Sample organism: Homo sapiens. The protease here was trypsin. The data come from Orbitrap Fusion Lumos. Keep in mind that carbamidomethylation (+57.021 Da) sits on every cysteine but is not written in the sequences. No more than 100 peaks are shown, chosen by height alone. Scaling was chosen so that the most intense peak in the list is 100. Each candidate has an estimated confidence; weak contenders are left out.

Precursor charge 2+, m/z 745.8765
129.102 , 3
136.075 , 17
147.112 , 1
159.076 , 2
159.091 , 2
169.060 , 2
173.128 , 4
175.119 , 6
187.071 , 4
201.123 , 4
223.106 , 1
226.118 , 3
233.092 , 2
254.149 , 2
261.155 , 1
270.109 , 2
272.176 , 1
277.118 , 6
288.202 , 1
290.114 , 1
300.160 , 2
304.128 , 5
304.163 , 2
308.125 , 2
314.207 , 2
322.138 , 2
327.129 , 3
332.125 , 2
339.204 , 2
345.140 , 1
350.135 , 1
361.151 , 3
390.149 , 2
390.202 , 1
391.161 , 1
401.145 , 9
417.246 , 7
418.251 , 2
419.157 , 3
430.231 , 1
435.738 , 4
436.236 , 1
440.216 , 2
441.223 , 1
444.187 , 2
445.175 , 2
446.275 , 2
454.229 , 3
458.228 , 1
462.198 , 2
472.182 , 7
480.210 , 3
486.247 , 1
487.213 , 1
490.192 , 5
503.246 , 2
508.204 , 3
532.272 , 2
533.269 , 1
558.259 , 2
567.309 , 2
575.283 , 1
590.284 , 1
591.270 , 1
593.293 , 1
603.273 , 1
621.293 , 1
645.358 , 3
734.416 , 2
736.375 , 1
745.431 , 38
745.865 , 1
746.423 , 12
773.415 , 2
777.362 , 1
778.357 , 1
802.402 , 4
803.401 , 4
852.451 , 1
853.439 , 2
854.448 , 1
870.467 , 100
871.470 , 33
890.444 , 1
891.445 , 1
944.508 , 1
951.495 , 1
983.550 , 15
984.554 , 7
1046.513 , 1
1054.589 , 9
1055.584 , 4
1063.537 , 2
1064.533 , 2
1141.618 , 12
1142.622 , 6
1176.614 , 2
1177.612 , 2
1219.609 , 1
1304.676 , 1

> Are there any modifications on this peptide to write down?
Modifications to report: none.

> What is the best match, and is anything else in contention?
EGYSALPQLDIER
Confidence: near certain

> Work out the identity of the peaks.
136.075 (Imm-Y), 159.076 (a(2)), 169.060 (b(2)-18), 175.119 (y(1)), 187.071 (b(2)), 226.118 (internal-PQ), 290.114 (internal-GYS-18), 304.163 (y(2)), 308.125 (internal-GYS), 322.138 (a(3)), 332.125 (b(3)-18), 339.204 (internal-LPQ), 350.135 (b(3)), 417.246 (y(3)), 418.251 (y(3) isotope), 419.157 (b(4)-18), 435.738 (y(7)^2+), 436.236 (y(7)^2+ isotope), 454.229 (internal-PQLD), 480.210 (a(5)), 490.192 (b(5)-18), 508.204 (b(5)), 532.272 (y(4)), 593.293 (a(6)), 603.273 (b(6)-18), 621.293 (b(6)), 645.358 (y(5)), 773.415 (y(6)), 852.451 (y(7)-18), 853.439 (y(7)-17), 854.448 (y(7)-17 isotope), 870.467 (y(7)), 871.470 (y(7) isotope), 983.550 (y(8)), 984.554 (y(8) isotope), 1054.589 (y(9)), 1055.584 (y(9) isotope), 1141.618 (y(10)), 1142.622 (y(10) isotope), 1304.676 (y(11))

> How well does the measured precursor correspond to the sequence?
With a calculated m/z of 745.8779, the error comes to -1.9 ppm.

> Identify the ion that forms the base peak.
m/z 870.467 is y(7): the last 7 residues (PQLDIER), charge 1+.